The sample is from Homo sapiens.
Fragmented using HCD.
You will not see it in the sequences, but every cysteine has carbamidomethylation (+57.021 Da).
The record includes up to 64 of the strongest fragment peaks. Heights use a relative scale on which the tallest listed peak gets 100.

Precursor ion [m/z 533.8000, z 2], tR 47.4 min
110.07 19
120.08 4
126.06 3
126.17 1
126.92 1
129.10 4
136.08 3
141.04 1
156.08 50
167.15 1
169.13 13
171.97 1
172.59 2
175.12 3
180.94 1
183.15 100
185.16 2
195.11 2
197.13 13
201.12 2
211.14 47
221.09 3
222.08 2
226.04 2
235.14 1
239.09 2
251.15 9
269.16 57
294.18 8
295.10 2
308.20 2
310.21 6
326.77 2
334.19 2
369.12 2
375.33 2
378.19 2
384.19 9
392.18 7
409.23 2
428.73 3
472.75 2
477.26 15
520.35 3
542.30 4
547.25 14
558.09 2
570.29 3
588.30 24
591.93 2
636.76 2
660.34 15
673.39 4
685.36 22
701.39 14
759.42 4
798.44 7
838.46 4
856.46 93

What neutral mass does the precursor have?
Take the m/z, subtract 1.00728, multiply what remains by 2, and you get 1065.585 Da.

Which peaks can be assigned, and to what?
156.08 (y1), 269.16 (y2), 384.19 (y3), 547.25 (y4), 660.34 (y5), 856.46 (y7), 428.73 (y7++), 477.26 (y8++), 211.14 (b2), 308.20 (b3), 520.35 (b5), 798.44 (b7), 251.15 (y2-H2O), 183.15 (a2), 169.13 (int(PV-CO)), 195.11 (int(PP)), 197.13 (int(PV)), 294.18 (int(PPV)), 310.21 (int(PVL)), 392.18 (int(LYD)), 588.30 (int(PVLYD)), 685.36 (int(PPVLYD)), 701.39 (int(PVLYDI)), 110.07 (imm H), 136.08 (imm Y)

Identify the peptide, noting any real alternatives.
LPPVLYDIH (99%)

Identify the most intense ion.
The peak at m/z 183.15 is assigned to a2, which represents the first 2 residues (LP), charge 1+, minus CO.

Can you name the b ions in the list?
b2, b3, b5 and b7.